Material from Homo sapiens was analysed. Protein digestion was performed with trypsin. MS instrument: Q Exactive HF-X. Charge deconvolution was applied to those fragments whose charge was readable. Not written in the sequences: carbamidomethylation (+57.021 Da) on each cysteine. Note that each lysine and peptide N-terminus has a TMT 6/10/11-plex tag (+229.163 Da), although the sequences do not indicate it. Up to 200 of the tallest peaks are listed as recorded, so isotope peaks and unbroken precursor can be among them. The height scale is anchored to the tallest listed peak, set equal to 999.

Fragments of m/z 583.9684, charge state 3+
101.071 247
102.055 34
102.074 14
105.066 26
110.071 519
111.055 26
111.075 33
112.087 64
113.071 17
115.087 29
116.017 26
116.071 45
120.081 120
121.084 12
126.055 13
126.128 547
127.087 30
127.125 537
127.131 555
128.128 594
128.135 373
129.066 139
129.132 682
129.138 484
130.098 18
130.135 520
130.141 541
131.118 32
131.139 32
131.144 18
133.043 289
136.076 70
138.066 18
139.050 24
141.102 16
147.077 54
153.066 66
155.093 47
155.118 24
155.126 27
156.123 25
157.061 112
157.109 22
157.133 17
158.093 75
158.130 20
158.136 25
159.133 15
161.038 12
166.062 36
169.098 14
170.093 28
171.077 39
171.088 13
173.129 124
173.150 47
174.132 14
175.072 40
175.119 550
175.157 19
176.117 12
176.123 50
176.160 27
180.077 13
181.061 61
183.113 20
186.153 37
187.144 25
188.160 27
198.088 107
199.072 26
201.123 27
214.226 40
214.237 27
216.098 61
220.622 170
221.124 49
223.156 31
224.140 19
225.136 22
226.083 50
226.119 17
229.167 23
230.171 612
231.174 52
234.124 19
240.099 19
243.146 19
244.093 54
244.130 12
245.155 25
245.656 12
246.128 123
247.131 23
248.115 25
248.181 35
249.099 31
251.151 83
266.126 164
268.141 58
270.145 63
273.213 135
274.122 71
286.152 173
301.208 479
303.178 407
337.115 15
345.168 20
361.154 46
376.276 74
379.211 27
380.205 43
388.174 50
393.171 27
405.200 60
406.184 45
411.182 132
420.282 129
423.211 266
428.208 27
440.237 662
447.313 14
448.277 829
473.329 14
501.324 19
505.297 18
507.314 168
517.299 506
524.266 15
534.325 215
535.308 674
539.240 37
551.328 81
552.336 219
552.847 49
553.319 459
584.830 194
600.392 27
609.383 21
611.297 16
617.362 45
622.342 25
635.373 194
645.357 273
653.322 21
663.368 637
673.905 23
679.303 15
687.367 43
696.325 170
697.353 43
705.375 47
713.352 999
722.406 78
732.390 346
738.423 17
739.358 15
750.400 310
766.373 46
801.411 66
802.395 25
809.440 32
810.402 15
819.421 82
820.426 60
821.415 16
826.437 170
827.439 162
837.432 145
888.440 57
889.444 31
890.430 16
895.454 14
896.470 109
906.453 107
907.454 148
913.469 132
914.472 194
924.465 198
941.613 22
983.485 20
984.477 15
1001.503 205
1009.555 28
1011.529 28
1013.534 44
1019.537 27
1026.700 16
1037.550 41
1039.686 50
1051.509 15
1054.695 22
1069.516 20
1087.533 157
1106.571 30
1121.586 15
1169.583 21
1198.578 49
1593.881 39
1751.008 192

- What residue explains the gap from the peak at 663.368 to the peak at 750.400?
  The distance between the peaks is 87.032, which fits the residue mass of serine (S), 87.032.

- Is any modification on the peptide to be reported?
  No reportable modification.

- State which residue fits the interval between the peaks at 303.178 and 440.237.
  Gap: 137.059 | Match: histidine (H) | Residue mass: 137.059

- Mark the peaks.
  m/z 713.352: y5
m/z 448.277: b2
m/z 129.132: reporter ion
m/z 535.308: b3
m/z 440.237: y3
m/z 663.368: b4
m/z 230.171: intact tag
m/z 128.128: reporter ion
m/z 127.131: reporter ion
m/z 175.119: y1
m/z 126.128: reporter ion
m/z 130.141: reporter ion
m/z 127.125: reporter ion
m/z 130.135: reporter ion
m/z 110.071: immonium H
m/z 517.299: b3-H2O
m/z 129.138: reporter ion
m/z 301.208: b1
m/z 553.319: y4
m/z 303.178: y2
m/z 128.135: reporter ion
m/z 732.390: b5-H2O
m/z 750.400: b5
m/z 133.043: immonium C(cam)
m/z 645.357: b4-H2O
m/z 423.211: y3-NH3
m/z 101.071: immonium Q
m/z 924.465: b7
m/z 635.373: a4
m/z 286.152: y2-NH3
m/z 220.622: y3²⁺
m/z 696.325: y5-NH3
m/z 826.437: y6
m/z 507.314: a3
m/z 266.126: int HQ
m/z 827.439: y6 13C
m/z 1087.533: y9
m/z 837.432: b6
m/z 273.213: a1
m/z 411.182: int CIH
m/z 913.469: y7
m/z 420.282: a2
m/z 173.129: int SL-CO
m/z 246.128: int LC-CO
m/z 120.081: immonium F
m/z 157.061: int SS-H2O
m/z 896.470: a7
m/z 198.088: int SQ-H2O
m/z 906.453: b7-H2O
m/z 251.151: int IH
m/z 819.421: b6-H2O
m/z 722.406: a5
m/z 158.093: y1-NH3
m/z 274.122: int LC
m/z 112.087: immonium R-NH3
m/z 216.098: int SQ
m/z 820.426: b6-H2O 13C
m/z 147.077: int SS-CO
m/z 231.174: intact tag 13C
m/z 176.123: y1 13C
m/z 221.124: y3²⁺ 13C
m/z 361.154: int SLC
m/z 1037.550: b8
m/z 175.072: int SS
m/z 539.240: int CIHQ
m/z 111.075: immonium H 13C
m/z 131.139: reporter ion
m/z 809.440: a6
m/z 223.156: int IH-CO
m/z 1009.555: a8
m/z 1019.537: b8-H2O
m/z 201.123: int SL
m/z 379.211: int IHQ
m/z 247.131: int LC-CO 13C
m/z 157.109: y1-H2O
m/z 1069.516: y9-H2O
m/z 183.113: int SL-H2O
m/z 131.144: reporter ion
m/z 524.266: int LCIH
m/z 174.132: int SL-CO 13C
m/z 895.454: y7-H2O
m/z 102.074: immonium Q 13C
m/z 121.084: immonium F 13C

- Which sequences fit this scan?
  {"AFSQSSSLCIHQR": "almost certain, 99%"}

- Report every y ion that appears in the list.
  y1, y2, y3, y4, y5, y6, y7 and y9.

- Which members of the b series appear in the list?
  b1, b2, b3, b4, b5, b6, b7 and b8.

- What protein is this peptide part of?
  Zinc finger protein 664 (ZNF664, Q8N3J9), residues 179 to 191.

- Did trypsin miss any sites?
  No, none.